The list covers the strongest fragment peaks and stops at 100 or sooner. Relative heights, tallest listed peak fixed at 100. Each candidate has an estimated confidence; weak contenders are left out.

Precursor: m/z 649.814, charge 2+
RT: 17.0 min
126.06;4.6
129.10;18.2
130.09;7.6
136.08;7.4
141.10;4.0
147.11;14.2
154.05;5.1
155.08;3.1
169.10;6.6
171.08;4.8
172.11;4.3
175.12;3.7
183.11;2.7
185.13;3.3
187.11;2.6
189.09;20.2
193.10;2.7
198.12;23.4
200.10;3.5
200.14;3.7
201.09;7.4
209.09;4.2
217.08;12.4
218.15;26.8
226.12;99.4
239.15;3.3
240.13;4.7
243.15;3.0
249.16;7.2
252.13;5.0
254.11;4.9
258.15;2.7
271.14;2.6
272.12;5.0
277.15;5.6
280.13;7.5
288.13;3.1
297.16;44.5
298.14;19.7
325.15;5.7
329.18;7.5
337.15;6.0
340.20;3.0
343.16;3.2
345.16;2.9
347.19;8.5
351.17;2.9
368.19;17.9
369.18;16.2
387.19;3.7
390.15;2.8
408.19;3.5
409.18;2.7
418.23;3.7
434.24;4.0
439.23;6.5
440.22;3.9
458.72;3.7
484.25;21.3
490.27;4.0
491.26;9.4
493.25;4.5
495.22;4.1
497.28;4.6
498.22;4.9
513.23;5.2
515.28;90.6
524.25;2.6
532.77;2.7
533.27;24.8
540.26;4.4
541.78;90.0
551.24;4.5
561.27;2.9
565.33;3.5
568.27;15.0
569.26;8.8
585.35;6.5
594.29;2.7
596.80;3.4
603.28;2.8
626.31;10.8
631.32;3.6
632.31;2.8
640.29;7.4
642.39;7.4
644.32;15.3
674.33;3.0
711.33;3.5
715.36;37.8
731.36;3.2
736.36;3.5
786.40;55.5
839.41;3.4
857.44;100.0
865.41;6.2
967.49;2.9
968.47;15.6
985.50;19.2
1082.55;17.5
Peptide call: SEPQAAAEPAEAK
P(correct): 99%
Mods: none
Molecular formula: C54H87N15O22
Intensity explained: 80%
Cleavages seen: 11 of 12
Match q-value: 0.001
Organism: Homo sapiens
Residues whose order the peaks leave open: S1-E2
Peak labels: 147.11 -> y1 | 218.15 -> y2 | 347.19 -> y3 | 418.23 -> y4 | 515.28 -> y5 | 644.32 -> y6 | 715.36 -> y7 | 786.40 -> y8 | 857.44 -> y9 | 985.50 -> y10 | 493.25 -> y10++ | 1082.55 -> y11 | 541.78 -> y11++ | 217.08 -> b2 | 513.23 -> b5 | 129.10 -> y1-H2O | 130.09 -> y1-NH3 | 200.14 -> y2-H2O | 329.18 -> y3-H2O | 626.31 -> y6-H2O | 967.49 -> y10-H2O | 968.47 -> y10-NH3 | 484.25 -> y10-H2O++ | 532.77 -> y11-H2O++ | 533.27 -> y11-NH3++ | 495.22 -> b5-H2O | 189.09 -> a2 | 141.10 -> internal-PA-CO | 169.10 -> internal-PA | 172.11 -> internal-QA-CO | 198.12 -> internal-PQ-CO | 200.10 -> internal-QA | 201.09 -> internal-AE | 226.12 -> internal-PQ | 254.11 -> internal-AAE-H2O | 271.14 -> internal-QAA | 272.12 -> internal-AAE | 280.13 -> internal-AEP-H2O | 297.16 -> internal-PQA | 298.14 -> internal-AEP | 343.16 -> internal-AAAE | 368.19 -> internal-PQAA | 369.18 -> internal-AAEP | 439.23 -> internal-PQAAA | 568.27 -> internal-PQAAAE

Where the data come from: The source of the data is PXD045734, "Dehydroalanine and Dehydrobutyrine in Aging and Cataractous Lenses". Derived from Homo sapiens. The sample: material: lens fiber cells; extract: urea-insoluble fraction. Protein digestion was performed with trypsin. The peptide ions were fragmented by HCD; the mass spectrometer was Q Exactive.